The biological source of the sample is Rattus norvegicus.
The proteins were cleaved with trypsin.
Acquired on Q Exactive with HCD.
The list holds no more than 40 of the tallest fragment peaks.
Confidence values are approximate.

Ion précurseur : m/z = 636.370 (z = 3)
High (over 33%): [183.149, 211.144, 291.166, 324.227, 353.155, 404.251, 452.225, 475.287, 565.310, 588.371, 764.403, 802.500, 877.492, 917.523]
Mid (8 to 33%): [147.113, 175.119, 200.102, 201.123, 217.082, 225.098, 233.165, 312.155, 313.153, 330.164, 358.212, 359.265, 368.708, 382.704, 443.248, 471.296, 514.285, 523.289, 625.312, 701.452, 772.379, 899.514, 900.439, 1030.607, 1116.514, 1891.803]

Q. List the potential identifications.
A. SHQVLAQLLDTLLAIGSK
ID confidence: very strong

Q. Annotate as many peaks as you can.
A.
- b7, 764.403
- y9, 917.523
- y6, 588.371
- b8, 877.492
- b5, 565.310
- y4, 404.251
- b4, 452.225
- b3, 353.155
- y5, 475.287
- y3, 291.166
- y8, 802.500
- b2, 225.098
- y10, 1030.607
- y1, 147.113
- y7, 701.452
- int LDT-H2O, 312.155
- y9-H2O, 899.514
- int DT, 217.082
- int LLDT, 443.248
- int LDT, 330.164
- int AQ, 200.102
- b7++, 382.704

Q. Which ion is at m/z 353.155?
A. The signal at m/z 353.155 corresponds to b3, namely the first 3 residues (SHQ), charge 1+.